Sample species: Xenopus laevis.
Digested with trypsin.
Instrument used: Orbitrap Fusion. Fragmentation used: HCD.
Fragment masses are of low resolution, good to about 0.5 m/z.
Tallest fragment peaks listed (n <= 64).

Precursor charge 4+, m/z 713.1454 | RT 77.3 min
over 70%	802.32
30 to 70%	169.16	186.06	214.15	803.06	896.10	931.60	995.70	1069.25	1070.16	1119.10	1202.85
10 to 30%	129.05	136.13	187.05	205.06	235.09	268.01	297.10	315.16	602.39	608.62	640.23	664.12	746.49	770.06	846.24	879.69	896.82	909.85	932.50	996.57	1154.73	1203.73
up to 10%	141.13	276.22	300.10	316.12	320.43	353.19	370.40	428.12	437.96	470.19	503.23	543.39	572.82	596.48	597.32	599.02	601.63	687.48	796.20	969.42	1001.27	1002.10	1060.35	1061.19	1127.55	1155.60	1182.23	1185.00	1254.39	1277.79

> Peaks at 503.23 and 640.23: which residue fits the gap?
Subtraction gives 137.00, which matches the residue mass of histidine (H) (137.06).

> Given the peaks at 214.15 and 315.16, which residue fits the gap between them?
The match is threonine (T): gap 101.01, residue mass 101.05.

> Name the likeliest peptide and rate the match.
- NVTMPAVFKAPIRPDIVNFVHTNLR | almost certain

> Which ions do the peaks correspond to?
- 503.23: y4
- 640.23: y5
- 370.40: y6++
- 896.10: y15++
- 931.60: y16++
- 995.70: y17++
- 1069.25: y18++
- 1119.10: y19++
- 746.49: y19+++
- 770.06: y20+++
- 1202.85: y21++
- 802.32: y21+++
- 846.24: y22+++
- 879.69: y23+++
- 214.15: b2
- 315.16: b3
- 543.39: b5
- 297.10: b3-H2O
- 428.12: b4-H2O
- 186.06: a2
- 664.12: y17+++ or y11++

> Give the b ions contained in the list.
b2, b3 and b5.

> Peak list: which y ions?
y4, y5, y6, y15, y16, y17, y18, y19, y20, y21, y22 and y23.

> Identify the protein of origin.
Large ribosomal subunit protein uL4B (rpl4-b, P02385), residues 25 to 49.

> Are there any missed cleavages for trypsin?
1, on the C-terminal side of K9.